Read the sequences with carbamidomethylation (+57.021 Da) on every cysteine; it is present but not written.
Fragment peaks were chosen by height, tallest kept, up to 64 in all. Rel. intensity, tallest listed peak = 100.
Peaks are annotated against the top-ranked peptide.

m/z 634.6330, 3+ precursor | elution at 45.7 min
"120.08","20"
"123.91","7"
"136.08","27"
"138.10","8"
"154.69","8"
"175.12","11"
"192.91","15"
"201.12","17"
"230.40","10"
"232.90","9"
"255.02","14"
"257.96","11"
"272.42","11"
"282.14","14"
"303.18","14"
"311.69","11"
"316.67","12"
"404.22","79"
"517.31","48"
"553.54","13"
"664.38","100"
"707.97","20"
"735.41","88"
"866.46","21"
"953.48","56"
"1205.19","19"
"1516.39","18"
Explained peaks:
175.12	y1 +R
303.18	y2 +Q
404.22	y3 +T
517.31	y4 +L
664.38	y5 +F
735.41	y6 +A
866.46	y7 +M
953.48	y8 +S
282.14	b3-H2O
201.12	a2
120.08	imm. F
136.08	imm. Y
Sequence: EVAAQGNDYSMAFLTQR isolated at M+1, highly likely
Elemental formula: C81H125N23O28S; Calculated mass: 1899.8785 Da; Explained intensity: 73%; Protein match: E1A-binding protein p400 (EP400, Q96L91); Position in protein: 2042-2058; Protein's organism: Homo sapiens

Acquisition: Taxonomy: Homo sapiens. The digest was prepared with trypsin. Fragmentation method: HCD.